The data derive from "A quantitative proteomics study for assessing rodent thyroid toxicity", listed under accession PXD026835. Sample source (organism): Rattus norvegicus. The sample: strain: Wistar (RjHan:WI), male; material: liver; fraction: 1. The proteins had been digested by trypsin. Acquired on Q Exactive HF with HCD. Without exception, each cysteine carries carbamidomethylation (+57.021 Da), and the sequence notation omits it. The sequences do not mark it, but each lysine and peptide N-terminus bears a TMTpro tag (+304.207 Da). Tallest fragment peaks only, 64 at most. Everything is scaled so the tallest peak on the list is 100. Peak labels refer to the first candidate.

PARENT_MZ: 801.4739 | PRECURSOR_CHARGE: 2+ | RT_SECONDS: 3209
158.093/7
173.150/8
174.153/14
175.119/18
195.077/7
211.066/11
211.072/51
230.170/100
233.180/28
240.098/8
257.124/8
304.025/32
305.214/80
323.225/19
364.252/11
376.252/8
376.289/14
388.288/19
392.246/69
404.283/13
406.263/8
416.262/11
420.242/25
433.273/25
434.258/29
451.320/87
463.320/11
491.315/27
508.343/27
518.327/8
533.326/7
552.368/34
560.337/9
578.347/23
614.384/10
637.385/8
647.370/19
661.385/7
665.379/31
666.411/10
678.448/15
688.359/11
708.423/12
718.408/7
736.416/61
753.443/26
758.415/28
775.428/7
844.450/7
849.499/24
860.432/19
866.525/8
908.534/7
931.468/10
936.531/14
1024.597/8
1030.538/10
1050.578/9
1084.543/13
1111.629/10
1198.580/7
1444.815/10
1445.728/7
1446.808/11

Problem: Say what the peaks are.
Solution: tag ion (305.214), a1 (364.252), b1 (392.246), y1 (451.320), a2 (463.320), b2 (491.315), y2 (552.368), b3-H2O (560.337), b3 (578.347), a4 (637.385), b4-H2O (647.370), b4 (665.379), y3 (666.411), a5 (708.423), b5-H2O (718.408), b5 (736.416), y4 (753.443), b6 (849.499), y5 (866.525), a7 (908.534), b7 (936.531), y7 (1024.597), b8 (1050.578), y8 (1111.629)

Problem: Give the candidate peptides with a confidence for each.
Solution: SVSSALSNTK
Estimated confidence: 0.99

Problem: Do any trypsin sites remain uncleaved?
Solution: Zero.

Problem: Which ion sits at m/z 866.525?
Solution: At m/z 866.525 the ion is y5, which denotes the last 5 residues (LSNTK), charge 1+.

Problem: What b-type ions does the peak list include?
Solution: b1, b2, b3, b4, b5, b6, b7 and b8.

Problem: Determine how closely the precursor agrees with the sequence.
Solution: The theoretical value, m/z 801.4713, yields a relative error of +3.2 ppm.